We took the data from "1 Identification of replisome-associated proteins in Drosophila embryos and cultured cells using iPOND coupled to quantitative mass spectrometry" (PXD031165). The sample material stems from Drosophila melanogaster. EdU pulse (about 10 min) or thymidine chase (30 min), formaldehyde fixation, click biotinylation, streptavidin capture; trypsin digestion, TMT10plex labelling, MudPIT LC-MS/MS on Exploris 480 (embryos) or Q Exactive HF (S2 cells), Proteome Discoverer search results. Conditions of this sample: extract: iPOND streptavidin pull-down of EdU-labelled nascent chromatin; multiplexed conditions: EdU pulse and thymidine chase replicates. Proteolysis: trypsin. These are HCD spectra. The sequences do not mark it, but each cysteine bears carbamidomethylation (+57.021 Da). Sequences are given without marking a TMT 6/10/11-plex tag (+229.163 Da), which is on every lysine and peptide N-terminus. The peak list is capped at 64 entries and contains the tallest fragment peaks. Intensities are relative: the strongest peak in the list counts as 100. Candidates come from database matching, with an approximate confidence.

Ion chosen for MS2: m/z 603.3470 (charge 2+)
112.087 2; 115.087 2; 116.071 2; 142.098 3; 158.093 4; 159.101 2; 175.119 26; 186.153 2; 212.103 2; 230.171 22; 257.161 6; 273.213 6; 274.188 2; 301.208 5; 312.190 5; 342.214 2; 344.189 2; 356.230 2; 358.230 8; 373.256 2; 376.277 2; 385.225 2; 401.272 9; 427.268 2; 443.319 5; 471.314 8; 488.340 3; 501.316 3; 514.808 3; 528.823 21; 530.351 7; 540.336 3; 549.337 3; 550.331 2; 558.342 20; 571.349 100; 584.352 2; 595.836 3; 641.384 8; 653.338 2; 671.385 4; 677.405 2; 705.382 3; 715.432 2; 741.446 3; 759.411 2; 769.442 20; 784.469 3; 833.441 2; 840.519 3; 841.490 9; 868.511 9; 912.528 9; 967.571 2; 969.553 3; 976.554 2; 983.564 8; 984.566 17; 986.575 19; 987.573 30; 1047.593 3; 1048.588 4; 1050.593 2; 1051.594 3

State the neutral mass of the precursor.
1204.679 Da [(m/z − 1.00728) × 2].

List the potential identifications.
- AGLSM[+15.9949]QVVR [99%]

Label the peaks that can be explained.
112.09 is imm. R-NH3 | 158.09 is y1-NH3 | 175.12 is y1 | 230.17 is tag ion | 257.16 is y2-NH3 | 273.21 is a1 | 274.19 is y2 | 301.21 is b1 | 356.23 is y3-NH3 | 358.23 is b2 | 373.26 is y3 | 443.32 is a3 | 471.31 is b3 | 501.32 is y4 | 530.35 is a4 | 540.34 is b4-H2O | 558.34 is b4 | 571.35 is prec-CH4SO²⁺ | 584.35 is y5-CH4SO | 641.38 is b5-CH4SO | 671.39 is y6-CH4SO | 705.38 is b5 | 769.44 is b6-CH4SO | 784.47 is y7-CH4SO | 833.44 is b6 | 841.49 is y8-CH4SO | 868.51 is b7-CH4SO